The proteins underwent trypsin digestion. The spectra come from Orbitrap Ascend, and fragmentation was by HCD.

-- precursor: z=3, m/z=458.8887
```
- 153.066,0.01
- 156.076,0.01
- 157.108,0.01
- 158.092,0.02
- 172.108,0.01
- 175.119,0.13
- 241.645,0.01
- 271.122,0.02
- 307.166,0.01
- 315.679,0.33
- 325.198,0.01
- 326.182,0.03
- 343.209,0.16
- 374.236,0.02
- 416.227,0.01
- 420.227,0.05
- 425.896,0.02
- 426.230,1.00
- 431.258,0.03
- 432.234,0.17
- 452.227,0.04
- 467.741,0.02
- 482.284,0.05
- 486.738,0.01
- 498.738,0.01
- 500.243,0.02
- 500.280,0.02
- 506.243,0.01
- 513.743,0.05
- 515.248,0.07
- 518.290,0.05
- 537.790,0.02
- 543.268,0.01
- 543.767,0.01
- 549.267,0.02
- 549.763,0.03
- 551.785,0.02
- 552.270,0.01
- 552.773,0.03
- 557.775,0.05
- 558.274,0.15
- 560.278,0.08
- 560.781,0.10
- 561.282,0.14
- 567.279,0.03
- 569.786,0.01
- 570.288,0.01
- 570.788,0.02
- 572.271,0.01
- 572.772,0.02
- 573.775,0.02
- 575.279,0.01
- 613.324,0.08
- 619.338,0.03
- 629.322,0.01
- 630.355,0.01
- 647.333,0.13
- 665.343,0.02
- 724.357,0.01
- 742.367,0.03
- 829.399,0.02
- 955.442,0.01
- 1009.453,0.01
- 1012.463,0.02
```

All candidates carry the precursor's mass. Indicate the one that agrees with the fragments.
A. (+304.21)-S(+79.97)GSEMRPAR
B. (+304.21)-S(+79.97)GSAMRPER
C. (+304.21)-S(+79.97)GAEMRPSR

(+304.21)-S(+79.97)GSEMRPAR, listed as A.

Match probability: 0.98
Marked peaks:
y1-H2O: 157.108
y1-NH3: 158.092
y3 2+: 172.108
y1: 175.119
y4-NH3 2+: 241.645
y5-NH3 2+: 307.166
y5 2+: 315.679
y3-H2O: 325.198
y3-NH3: 326.182
y3: 343.209
precursor-H3PO4 3+: 426.230
b2-H3PO4: 431.258
y8 2+: 452.227
b6-H3PO4 2+: 467.741
y4-NH3: 482.284
b3-H3PO4: 518.290
b8-H3PO4 2+: 551.785
y5-NH3: 613.324
y5: 630.355
b4-H3PO4: 647.333
y6-NH3: 742.367
y7-NH3: 829.399